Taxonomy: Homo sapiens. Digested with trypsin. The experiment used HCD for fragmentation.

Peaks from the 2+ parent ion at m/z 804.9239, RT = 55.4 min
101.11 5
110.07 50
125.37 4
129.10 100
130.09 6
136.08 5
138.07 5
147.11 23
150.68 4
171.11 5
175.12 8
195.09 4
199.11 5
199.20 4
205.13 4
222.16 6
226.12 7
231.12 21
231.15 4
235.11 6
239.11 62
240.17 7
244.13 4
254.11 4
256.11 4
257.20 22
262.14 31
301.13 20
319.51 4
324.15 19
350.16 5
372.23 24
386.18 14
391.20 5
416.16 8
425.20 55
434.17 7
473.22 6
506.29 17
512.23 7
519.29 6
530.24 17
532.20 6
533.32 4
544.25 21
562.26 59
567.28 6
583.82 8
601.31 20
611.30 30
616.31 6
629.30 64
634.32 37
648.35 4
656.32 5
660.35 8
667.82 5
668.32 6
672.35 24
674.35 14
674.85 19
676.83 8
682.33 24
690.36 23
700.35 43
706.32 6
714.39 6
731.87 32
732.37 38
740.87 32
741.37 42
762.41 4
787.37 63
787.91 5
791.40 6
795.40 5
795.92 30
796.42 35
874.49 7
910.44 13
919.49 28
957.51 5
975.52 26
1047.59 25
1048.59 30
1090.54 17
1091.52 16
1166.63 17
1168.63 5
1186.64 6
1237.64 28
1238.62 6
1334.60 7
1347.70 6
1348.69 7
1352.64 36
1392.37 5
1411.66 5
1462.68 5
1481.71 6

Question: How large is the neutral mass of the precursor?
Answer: By the relation M = (m/z − 1.00728) × 2, M is 1607.833 Da.

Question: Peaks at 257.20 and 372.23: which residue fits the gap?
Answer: Difference 115.03, in line with aspartate (D) (residue mass 115.03).

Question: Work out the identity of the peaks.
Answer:
- y1, 147.11
- y2, 262.14
- y3, 425.20
- y4, 562.26
- y5, 690.36
- y7, 874.49
- y8, 975.52
- y9, 1090.54
- y10, 1237.64
- y11, 1352.64
- y11++, 676.83
- y12++, 740.87
- b2, 257.20
- b3, 372.23
- b4, 519.29
- b5, 634.32
- b8, 919.49
- b9, 1047.59
- b11, 1347.70
- b11++, 674.35
- b12++, 731.87
- y1-H2O, 129.10
- y1-NH3, 130.09
- y2-H2O, 244.13
- y4-H2O, 544.25
- y5-H2O, 672.35
- y8-H2O, 957.51
- y11-H2O++, 667.82
- y11-NH3++, 668.32
- y12-NH3++, 732.37
- b2-NH3, 240.17
- b5-H2O, 616.31
- b10-H2O, 1166.63
- b10-H2O++, 583.82
- a1, 101.11
- prec-H2O++, 795.92
- prec-NH3++, 796.42
- HY internal, 301.13
- KDF internal, 391.20
- HYD internal, 416.16
- immonium H, 110.07
- immonium Y, 136.08
- b11++ isotope, 674.85
- y12++ isotope, 741.37
- b9 isotope, 1048.59

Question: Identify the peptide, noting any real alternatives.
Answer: KKDFDTALKHYDK [99%]

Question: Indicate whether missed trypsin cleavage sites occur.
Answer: Yes: after K1, K2 and K9 (3 in all).

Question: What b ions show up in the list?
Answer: b2, b3, b4, b5, b8, b9, b11 and b12.

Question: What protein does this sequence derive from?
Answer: Stress-induced-phosphoprotein 1 (STIP1, P31948), residues 238 to 250.

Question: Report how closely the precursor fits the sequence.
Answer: The error is +1.5 ppm, given a calculated m/z of 804.9227.